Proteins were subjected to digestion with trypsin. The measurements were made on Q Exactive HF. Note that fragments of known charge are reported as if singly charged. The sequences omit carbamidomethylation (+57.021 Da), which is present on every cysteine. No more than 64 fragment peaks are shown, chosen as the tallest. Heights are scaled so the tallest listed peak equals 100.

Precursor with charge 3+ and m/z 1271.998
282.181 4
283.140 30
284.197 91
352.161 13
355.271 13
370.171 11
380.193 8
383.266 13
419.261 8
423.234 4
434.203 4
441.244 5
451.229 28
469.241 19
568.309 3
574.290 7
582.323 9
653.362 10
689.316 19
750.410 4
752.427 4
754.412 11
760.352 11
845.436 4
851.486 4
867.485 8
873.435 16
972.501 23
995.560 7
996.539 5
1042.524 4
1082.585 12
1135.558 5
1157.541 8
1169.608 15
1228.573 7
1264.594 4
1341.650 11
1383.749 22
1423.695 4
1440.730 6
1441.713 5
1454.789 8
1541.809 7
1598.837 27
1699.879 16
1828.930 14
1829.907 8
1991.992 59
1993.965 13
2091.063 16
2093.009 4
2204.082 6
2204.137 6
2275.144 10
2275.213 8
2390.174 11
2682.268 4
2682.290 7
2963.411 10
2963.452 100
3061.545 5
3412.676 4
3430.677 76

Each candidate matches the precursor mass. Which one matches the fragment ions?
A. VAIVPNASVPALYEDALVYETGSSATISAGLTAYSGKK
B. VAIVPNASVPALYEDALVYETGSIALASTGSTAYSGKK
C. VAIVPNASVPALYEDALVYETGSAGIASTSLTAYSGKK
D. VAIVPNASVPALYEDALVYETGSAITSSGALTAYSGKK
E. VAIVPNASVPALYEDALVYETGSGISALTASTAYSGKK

D, VAIVPNASVPALYEDALVYETGSAITSSGALTAYSGKK. Counting the matched b and y ions gives 24 for A, 21 for B, 23 for C, 26 for D and 21 for E.

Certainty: confident
Peak annotations:
419.261  y4
582.323  y5
653.362  y6
754.412  y7
867.485  y8
995.560  y10
1082.585  y11
1169.608  y12
1383.749  y14
1454.789  y15
1541.809  y16
1598.837  y17
1699.879  y18
1828.930  y19
1991.992  y20
2091.063  y21
2204.137  y22
2275.213  y23
2390.174  y24
2682.290  y26
1341.650  y26++
2963.452  y29
284.197  b3
383.266  b4
752.427  b8
851.486  b9
355.271  a4
282.181  internal-PAL
283.140  internal-PNA
370.171  internal-PNAS
469.241  internal-PNASV
574.290  internal-PALYE
689.316  internal-PALYED